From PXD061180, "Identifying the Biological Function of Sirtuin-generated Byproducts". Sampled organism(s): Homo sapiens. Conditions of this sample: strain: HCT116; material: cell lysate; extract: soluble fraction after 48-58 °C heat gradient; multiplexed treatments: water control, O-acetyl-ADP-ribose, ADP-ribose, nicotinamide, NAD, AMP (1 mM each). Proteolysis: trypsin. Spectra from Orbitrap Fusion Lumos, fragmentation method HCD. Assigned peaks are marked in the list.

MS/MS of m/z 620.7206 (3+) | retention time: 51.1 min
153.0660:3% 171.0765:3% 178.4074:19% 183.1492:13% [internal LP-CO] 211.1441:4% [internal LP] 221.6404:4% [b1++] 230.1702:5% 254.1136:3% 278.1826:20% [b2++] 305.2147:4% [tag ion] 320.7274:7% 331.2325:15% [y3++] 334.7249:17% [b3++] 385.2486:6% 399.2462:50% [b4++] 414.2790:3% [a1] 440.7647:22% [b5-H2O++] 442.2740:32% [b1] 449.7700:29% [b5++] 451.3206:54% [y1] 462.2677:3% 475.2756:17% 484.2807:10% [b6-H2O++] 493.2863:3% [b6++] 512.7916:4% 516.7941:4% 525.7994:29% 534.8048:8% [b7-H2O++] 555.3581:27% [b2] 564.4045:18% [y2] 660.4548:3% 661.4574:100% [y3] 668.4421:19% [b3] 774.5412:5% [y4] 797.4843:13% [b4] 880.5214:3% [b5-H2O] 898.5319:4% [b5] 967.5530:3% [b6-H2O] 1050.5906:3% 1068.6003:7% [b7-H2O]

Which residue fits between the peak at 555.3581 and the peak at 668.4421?
The spacing comes out at 113.0840. That corresponds to leucine or isoleucine (L/I), residue mass 113.0841.

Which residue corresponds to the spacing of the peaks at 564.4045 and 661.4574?
Subtraction gives 97.0529, which matches the residue mass of proline (P) (97.0528).

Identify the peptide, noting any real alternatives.
1. (tmtpro)-HLLETSTLPIK(tmtpro): 99%

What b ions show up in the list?
b1, b2, b3, b4, b5 and b6.

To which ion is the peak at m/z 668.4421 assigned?
The signal at m/z 668.4421 is annotated b3: the first 3 residues (HLL), charge 1+.